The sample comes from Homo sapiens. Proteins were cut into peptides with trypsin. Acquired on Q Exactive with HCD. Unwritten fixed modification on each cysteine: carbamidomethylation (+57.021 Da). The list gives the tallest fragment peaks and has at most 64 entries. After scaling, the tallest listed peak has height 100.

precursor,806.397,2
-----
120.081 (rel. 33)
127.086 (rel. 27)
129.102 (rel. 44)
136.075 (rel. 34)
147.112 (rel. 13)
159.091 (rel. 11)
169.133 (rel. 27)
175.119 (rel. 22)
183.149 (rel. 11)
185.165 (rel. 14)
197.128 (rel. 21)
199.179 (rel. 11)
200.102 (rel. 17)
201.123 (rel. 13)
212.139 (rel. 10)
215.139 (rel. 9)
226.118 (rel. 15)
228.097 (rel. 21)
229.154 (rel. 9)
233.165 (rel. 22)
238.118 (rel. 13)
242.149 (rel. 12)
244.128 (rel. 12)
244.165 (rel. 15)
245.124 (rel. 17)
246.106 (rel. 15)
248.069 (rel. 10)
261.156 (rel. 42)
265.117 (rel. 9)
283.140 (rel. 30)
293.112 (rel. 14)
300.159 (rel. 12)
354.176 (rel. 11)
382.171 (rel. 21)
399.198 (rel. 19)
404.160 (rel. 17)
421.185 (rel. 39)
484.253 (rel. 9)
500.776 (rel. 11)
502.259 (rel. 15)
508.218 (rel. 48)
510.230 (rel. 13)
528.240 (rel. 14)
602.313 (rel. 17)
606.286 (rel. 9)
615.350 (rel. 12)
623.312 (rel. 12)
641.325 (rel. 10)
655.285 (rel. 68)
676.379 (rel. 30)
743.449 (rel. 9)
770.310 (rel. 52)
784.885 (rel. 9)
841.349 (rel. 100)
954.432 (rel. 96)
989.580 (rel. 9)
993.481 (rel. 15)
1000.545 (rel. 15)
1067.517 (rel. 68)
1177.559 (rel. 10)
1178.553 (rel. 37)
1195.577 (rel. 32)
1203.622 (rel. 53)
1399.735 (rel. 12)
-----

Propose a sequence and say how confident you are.
SGTK[+43.0058]QLLADFSCNK (90%)

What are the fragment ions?
Imm-F 120.081
y1-H2O 129.102
y1 147.112
b3-H2O 228.097
int(QL) 242.149
y2-NH3 244.128
b3 246.106
int(SC) 248.069
y2 261.156
b4-H2O 399.198
y3-NH3 404.160
y3 421.185
y4 508.218
b5-NH3 528.240
b6-NH3 641.325
y5 655.285
y6 770.310
y7 841.349
y8 954.432
y9 1067.517
y10-H2O 1177.559
y10-NH3 1178.553
y10 1195.577

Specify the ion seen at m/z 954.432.
The identity of the m/z 954.432 peak is y8: the last 8 residues (LADFSCNK), charge 1+.

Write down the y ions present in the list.
y1, y2, y3, y4, y5, y6, y7, y8, y9 and y10.